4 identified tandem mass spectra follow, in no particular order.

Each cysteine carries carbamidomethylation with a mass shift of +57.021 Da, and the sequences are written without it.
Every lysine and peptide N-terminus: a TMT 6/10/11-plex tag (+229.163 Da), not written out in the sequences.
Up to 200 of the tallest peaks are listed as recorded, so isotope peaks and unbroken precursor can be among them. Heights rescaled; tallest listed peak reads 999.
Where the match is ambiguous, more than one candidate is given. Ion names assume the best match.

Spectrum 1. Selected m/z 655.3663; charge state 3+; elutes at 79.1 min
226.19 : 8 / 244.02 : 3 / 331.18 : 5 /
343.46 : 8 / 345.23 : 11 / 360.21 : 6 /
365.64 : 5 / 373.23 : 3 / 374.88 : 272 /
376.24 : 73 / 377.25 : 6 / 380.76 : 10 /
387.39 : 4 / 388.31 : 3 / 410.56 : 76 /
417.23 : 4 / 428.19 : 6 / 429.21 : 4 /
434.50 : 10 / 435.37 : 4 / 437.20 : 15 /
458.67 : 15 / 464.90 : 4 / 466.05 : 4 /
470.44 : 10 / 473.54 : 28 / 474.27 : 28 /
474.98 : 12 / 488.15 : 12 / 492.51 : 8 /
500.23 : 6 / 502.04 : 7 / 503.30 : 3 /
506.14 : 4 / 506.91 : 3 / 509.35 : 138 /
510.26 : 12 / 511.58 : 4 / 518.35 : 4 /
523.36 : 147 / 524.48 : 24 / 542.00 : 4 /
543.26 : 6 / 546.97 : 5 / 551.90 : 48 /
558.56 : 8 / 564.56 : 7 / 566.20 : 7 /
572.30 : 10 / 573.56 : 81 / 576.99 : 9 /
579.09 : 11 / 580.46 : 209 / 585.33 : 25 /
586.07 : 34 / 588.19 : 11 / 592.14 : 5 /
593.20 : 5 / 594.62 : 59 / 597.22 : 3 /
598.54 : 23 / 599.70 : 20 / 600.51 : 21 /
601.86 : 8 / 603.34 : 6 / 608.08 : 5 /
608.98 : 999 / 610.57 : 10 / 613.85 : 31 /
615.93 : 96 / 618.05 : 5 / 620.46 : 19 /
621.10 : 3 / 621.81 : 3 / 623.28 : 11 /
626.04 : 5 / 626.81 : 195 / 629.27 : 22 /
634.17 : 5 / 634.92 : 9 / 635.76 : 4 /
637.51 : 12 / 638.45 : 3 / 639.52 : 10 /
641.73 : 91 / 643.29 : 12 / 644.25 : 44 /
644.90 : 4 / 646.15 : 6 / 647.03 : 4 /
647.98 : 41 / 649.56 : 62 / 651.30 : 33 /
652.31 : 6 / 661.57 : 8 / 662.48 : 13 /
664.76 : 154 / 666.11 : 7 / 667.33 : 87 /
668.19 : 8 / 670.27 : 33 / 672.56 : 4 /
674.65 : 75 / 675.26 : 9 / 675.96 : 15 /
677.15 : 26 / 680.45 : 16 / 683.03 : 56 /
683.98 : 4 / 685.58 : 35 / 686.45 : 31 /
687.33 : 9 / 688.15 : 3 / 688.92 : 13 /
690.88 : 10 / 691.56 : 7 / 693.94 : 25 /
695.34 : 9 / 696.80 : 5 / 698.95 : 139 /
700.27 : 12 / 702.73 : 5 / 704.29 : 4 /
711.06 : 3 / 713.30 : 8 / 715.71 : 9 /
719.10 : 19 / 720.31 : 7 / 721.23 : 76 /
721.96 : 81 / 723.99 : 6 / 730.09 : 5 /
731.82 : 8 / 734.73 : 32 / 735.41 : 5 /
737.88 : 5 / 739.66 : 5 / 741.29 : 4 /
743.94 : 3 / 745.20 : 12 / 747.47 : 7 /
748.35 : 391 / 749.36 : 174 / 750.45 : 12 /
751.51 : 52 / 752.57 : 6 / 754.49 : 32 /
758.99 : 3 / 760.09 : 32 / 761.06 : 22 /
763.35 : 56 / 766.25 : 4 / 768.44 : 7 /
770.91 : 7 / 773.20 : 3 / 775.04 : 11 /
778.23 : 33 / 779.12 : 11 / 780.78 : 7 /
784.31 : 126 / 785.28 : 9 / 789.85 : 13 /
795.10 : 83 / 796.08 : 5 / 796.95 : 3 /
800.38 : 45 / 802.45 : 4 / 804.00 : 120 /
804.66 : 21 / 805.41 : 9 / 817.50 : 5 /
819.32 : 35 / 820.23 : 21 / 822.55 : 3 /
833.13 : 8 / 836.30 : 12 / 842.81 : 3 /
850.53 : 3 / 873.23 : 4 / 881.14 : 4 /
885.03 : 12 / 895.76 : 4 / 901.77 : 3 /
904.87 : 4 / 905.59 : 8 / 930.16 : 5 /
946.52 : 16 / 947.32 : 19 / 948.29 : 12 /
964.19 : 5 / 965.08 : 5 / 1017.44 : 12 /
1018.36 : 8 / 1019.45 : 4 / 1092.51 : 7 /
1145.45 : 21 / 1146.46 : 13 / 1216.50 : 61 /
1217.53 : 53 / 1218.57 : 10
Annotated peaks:
y1 +K: 376.24
y2 +F: 523.36
y4 +GA: 651.30
y5 +P: 748.35
y5++: 374.88
y6 +A: 819.32
b9++: 509.35
b10 +Q: 1145.45
b10++: 573.56
b11 +A: 1216.50
b11++: 608.98
b15++: 795.10
y1 iso1: 377.25
y2 iso1: 524.48
y4 iso1: 652.31
y5 iso1: 749.36
y6 iso1: 820.23
b10 iso1: 1146.46
b11 iso1: 1217.53
Peptide call: TTAASGDLAQAPGAFK - near certain, 99%
Modified residues: only the fixed ones
Theoretical neutral mass: 1963.0780 Da
Matched intensity: 43%
Source protein: Microtubule-associated protein 2 (Map2, P20357)
Position in protein: 1511-1526

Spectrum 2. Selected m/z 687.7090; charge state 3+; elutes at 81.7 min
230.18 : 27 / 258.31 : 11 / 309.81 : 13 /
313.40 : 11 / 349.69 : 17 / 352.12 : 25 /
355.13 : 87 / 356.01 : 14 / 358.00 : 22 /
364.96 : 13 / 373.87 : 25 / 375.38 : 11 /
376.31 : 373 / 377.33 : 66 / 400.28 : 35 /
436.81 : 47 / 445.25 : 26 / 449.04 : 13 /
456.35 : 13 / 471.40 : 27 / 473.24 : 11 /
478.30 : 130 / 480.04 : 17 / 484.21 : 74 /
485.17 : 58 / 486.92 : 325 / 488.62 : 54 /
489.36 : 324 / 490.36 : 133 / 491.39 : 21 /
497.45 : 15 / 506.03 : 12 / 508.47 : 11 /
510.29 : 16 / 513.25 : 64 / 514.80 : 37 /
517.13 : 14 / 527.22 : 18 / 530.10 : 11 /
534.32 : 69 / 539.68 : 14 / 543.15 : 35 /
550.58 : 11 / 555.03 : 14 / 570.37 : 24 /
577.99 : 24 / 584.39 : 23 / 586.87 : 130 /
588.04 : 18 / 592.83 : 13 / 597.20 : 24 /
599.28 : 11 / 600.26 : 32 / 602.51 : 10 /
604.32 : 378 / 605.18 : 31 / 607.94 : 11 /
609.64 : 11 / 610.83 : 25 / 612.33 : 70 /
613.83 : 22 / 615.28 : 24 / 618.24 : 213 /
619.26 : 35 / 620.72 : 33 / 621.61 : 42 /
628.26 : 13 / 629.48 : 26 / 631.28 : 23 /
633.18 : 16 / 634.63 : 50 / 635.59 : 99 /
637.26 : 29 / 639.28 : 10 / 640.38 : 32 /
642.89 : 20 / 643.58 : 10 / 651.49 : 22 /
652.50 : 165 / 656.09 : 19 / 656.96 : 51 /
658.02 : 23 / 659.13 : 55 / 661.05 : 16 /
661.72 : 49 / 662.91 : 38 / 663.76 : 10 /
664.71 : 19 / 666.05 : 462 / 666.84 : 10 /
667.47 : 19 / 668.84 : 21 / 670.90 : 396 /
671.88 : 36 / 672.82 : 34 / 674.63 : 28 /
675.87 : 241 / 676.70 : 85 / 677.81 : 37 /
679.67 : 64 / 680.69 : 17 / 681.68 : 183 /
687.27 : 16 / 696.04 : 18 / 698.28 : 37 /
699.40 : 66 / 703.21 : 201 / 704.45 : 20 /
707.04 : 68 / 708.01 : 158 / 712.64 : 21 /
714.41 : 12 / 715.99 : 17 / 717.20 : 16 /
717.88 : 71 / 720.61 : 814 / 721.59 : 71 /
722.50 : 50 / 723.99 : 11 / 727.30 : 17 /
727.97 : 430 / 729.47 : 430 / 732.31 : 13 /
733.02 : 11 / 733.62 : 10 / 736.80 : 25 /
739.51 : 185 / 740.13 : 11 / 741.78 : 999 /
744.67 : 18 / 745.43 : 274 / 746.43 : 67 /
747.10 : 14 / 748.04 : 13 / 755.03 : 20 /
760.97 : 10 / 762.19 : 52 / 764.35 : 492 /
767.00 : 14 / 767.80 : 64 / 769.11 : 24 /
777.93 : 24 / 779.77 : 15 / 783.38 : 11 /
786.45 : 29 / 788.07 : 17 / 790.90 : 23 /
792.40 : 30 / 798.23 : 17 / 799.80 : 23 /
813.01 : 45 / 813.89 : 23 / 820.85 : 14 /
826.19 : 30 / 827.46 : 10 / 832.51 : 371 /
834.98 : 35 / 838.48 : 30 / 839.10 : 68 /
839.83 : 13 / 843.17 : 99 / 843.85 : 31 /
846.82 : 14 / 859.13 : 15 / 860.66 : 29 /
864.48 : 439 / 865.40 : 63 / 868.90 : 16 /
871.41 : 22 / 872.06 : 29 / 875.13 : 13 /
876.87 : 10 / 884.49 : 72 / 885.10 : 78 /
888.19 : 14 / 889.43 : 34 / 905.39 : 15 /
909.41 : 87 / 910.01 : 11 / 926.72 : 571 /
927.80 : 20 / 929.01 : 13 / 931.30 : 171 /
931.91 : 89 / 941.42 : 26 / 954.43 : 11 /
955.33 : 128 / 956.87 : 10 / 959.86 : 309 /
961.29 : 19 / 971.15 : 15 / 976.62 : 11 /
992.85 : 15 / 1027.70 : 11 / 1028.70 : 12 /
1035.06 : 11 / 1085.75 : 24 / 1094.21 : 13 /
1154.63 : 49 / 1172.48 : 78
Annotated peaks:
y1 +K: 376.31
y3 +NN: 604.32
y4 +V: 703.21
y5 +W: 889.43
y9++: 618.24
b2 +QL: 471.40
b9++: 586.87
b11++ +WV: 729.47
b10-H2O++: 670.90
b11-H2O++: 720.61
y1 iso1: 377.33
y3 iso1: 605.18
Peptide call: QLQVQDSGSWVNNK - near certain, 99%
Modified residues: only the fixed ones
Theoretical neutral mass: 2060.1056 Da
Matched intensity: 22%
Source protein: S phase cyclin A-associated protein in the ER (Scaper, F8VQ70)
Position in protein: 914-927

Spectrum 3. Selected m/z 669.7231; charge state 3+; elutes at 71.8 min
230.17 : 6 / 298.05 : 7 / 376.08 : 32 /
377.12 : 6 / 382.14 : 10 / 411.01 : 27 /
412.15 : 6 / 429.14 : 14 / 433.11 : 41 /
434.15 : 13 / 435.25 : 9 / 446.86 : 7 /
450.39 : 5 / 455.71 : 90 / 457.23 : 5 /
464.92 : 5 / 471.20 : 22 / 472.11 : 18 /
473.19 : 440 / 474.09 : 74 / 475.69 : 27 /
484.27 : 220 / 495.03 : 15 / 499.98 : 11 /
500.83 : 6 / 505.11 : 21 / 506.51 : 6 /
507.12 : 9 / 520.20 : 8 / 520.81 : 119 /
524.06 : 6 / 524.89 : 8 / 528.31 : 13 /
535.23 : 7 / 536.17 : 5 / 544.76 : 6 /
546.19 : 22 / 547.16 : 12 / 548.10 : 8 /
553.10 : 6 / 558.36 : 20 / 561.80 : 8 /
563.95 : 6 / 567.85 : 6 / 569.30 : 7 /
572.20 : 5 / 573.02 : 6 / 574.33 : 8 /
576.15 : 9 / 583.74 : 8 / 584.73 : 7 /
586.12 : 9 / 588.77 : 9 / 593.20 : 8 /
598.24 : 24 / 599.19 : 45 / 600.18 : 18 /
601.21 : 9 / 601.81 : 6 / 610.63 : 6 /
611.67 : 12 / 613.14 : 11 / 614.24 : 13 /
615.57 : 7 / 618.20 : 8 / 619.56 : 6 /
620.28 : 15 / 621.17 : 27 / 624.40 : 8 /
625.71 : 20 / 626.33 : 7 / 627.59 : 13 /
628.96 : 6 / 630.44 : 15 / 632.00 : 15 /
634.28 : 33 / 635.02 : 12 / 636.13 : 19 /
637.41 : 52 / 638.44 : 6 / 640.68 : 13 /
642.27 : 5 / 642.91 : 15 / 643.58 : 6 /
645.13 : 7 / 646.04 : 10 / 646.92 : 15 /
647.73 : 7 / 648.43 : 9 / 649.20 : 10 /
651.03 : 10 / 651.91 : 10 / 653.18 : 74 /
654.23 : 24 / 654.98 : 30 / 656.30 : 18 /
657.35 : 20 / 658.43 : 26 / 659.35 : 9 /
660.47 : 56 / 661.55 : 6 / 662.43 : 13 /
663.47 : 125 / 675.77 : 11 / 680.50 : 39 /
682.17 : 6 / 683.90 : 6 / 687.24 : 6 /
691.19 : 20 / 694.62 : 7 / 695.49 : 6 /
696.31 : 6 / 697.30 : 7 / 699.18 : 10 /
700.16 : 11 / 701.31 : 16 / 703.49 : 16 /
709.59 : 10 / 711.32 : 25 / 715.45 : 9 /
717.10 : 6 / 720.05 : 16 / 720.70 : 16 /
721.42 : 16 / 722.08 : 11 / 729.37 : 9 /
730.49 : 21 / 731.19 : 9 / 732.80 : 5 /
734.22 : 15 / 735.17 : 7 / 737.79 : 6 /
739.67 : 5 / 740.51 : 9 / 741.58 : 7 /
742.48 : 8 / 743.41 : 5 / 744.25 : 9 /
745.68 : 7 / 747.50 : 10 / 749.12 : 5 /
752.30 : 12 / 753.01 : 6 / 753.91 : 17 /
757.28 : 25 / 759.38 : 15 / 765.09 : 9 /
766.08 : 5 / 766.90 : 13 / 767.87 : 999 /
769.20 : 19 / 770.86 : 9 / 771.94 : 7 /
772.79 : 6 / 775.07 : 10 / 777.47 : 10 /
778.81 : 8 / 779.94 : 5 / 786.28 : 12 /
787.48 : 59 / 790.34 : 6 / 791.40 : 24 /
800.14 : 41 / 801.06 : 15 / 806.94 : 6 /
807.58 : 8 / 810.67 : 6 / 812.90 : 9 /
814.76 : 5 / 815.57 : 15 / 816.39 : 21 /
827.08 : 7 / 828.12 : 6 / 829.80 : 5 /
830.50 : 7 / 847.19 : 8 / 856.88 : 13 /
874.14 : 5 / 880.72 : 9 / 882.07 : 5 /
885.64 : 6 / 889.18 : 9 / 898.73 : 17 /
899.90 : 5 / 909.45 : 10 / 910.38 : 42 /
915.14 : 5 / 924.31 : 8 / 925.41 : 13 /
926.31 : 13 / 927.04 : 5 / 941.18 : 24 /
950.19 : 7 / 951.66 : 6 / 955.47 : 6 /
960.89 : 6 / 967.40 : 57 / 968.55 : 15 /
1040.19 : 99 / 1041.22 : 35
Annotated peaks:
y1 +K: 376.08
y2 +P: 473.19
y5 +GNI: 757.28
y7 +PI: 967.40
y7++: 484.27
b6: 941.18
b7 +V: 1040.19
b7++: 520.81
b9++ +PI: 625.71
b11++ +GN: 711.32
b12++ +I: 767.87
precursor-H2O+++: 663.47
y1 iso1: 377.12
y2 iso1: 474.09
y7 iso1: 968.55
b7 iso1: 1041.22
Peptide call: EELPENVPIGNIPK - near certain, 98%
Modified residues: only the fixed ones
Theoretical neutral mass: 2006.1454 Da
Matched intensity: 49%
Source protein: Protocadherin 9 (Pcdh9, F8VPK8)
Position in protein: 32-45

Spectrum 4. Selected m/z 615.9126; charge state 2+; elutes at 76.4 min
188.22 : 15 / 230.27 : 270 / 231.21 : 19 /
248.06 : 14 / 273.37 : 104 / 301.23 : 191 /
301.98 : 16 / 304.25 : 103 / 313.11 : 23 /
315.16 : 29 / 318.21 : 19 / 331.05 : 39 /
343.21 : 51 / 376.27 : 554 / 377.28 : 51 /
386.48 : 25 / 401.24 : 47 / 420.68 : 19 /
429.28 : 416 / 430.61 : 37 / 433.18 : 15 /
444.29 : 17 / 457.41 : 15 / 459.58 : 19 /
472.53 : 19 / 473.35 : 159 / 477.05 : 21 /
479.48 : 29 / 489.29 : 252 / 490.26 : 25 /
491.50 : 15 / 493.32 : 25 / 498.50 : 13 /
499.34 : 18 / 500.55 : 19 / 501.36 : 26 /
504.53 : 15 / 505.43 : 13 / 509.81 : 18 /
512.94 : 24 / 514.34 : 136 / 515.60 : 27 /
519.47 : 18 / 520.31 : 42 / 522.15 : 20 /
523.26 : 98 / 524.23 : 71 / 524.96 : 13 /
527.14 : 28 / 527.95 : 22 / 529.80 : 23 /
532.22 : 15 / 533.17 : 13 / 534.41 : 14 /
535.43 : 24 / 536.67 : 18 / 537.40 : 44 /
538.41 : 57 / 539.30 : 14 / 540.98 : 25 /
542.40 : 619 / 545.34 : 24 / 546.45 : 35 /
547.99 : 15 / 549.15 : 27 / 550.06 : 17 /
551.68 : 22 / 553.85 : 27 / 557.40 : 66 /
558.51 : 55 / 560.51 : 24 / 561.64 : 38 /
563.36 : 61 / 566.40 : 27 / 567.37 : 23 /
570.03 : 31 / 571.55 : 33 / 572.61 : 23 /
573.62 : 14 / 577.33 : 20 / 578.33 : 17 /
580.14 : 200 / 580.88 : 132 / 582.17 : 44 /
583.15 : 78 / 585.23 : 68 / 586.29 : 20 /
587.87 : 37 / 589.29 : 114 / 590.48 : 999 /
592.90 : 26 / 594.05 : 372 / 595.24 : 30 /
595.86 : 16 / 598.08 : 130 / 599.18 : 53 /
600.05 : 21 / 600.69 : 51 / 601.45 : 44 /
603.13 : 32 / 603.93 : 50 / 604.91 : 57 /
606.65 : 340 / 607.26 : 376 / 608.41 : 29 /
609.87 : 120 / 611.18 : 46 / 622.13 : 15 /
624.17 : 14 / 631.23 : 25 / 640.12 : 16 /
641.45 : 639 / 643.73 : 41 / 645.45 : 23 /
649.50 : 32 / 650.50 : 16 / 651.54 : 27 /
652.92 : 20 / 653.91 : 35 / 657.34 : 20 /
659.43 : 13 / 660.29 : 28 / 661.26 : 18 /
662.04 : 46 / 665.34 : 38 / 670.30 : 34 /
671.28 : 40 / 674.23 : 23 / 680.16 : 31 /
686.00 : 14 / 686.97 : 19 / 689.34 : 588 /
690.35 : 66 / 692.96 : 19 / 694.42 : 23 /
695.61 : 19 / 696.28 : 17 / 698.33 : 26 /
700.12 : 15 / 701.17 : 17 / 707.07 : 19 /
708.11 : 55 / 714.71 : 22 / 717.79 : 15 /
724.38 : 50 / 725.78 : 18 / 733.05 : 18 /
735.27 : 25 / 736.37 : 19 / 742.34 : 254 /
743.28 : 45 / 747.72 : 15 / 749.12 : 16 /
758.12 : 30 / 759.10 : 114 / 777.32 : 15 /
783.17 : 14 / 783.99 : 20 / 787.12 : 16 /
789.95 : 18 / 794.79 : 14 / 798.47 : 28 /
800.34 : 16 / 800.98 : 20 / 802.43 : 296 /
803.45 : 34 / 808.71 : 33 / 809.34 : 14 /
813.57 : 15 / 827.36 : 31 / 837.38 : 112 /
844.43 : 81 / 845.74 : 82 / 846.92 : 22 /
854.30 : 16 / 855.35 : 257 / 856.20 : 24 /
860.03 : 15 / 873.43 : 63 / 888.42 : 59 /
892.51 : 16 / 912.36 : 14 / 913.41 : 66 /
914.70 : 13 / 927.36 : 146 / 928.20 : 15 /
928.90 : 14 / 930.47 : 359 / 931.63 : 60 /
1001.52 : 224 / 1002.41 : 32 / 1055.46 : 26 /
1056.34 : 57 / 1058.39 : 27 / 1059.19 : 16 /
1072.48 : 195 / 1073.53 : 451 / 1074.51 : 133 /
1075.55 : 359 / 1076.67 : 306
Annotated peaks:
y1 +K: 376.27
y2 +L: 489.29
y3 +T: 590.48
y4 +V: 689.34
y5 +L: 802.43
y6 +Q: 930.47
b1 +A: 301.23
b2 +Q: 429.28
b3 +L: 542.40
b4 +V: 641.45
b5 +T: 742.34
b6 +L: 855.35
b5-H2O: 724.38
b6-H2O: 837.38
a1: 273.37
a2: 401.24
a3: 514.34
precursor-H2O++: 607.26
y1 iso1: 377.28
y2 iso1: 490.26
y4 iso1: 690.35
b5 iso1: 743.28
y5 iso1: 803.45
b6 iso1: 856.20
y6 iso1: 931.63
Peptide call: AQLVTLK - near certain, 99%
Modified residues: only the fixed ones
Theoretical neutral mass: 1229.8113 Da
Matched intensity: 44%
Source protein: Terminal uridylyltransferase 7 (Tut7, Q5BLK4)
Position in protein: 691-697

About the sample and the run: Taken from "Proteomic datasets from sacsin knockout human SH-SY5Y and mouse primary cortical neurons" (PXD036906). Species: Mus musculus. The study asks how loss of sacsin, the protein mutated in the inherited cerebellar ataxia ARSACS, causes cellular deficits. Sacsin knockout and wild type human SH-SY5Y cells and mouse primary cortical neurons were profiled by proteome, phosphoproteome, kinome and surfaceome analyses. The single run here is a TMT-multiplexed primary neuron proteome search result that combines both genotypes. The digest was prepared with trypsin. MS2 fragmentation method: CID. MS2 resolution: low (0.5 m/z tolerance).